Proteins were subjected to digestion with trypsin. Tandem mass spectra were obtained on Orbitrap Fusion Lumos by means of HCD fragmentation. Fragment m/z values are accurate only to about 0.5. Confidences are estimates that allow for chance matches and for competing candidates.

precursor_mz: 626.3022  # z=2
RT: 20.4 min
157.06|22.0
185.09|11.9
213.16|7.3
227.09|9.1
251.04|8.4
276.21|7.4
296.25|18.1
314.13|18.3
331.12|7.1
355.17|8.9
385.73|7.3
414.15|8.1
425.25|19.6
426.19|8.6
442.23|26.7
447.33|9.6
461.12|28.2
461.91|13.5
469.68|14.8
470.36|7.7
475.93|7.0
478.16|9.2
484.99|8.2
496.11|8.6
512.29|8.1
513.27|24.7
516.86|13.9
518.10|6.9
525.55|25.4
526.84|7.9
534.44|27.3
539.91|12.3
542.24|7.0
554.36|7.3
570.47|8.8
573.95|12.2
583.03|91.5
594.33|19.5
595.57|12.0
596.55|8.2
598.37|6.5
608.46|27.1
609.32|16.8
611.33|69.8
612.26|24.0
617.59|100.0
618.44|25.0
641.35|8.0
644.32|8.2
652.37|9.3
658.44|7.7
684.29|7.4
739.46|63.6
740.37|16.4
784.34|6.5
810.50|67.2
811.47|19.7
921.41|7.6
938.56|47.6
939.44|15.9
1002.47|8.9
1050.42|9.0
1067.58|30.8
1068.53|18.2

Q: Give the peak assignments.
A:
| m/z | ion |
|---|---|
| 554.36 | y4 |
| 611.33 | y5 +G |
| 739.46 | y6 +K |
| 810.50 | y7 +A |
| 938.56 | y8 +Q |
| 1067.58 | y9 +E |
| 534.44 | y9++ |
| 583.03 | y10++ +P |
| 185.09 | b2 +SP |
| 314.13 | b3 +E |
| 442.23 | b4 +Q |
| 513.27 | b5 +A |
| 641.35 | b6 +K |
| 594.33 | y5-NH3 |
| 921.41 | y8-NH3 |
| 296.25 | b3-H2O |
| 157.06 | a2 or y1-H2O |
| 414.15 | a4 or b8++ |
| 425.25 | y3 or b4-NH3 |
| 617.59 | precursor-H2O++ |
| 612.26 | y5 M+1 |
| 740.37 | y6 M+1 |
| 811.47 | y7 M+1 |
| 939.44 | y8 M+1 |
| 1068.53 | y9 M+1 |

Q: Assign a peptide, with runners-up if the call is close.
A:
  SPEQAKGESYR | 0.99

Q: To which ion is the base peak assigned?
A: m/z 617.59: precursor-H2O++, the whole peptide after loss of water.

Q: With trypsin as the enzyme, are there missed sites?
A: 1 (after K6).

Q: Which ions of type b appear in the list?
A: b2, b3, b4, b5 and b6.